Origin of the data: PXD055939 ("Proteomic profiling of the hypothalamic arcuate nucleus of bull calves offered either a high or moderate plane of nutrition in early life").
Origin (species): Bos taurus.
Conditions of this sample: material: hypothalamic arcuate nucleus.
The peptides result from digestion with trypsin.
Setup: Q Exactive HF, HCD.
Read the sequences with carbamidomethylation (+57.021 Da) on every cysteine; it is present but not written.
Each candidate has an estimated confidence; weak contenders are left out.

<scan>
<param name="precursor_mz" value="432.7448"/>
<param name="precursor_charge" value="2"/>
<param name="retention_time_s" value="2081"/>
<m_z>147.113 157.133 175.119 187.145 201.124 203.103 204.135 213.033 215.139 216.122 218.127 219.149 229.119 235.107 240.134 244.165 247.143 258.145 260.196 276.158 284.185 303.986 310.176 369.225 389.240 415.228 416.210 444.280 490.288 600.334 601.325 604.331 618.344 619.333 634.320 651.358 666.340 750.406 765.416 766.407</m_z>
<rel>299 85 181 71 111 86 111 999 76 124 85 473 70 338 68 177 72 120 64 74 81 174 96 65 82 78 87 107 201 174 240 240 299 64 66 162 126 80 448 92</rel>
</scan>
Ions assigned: 147.113 y1 +K, 276.158 y2 +E, 389.240 y3 +L, 490.288 y4 +T, 618.344 y5 +Q, 765.416 y6 +F, 247.143 b2 +VF, 258.145 y2-18, 600.334 y5-18, 601.325 y5-17, 219.149 a2
Plausible peptides:
- VFQTLEK	99%
Modifications: none
Calculated mass: 863.4753 Da
Explained intensity: 37%
Protein match: Complement component 5 (C5, A0A0F6QMJ3)
Protein positions: 623-629
Order not fixed by the main ion series: none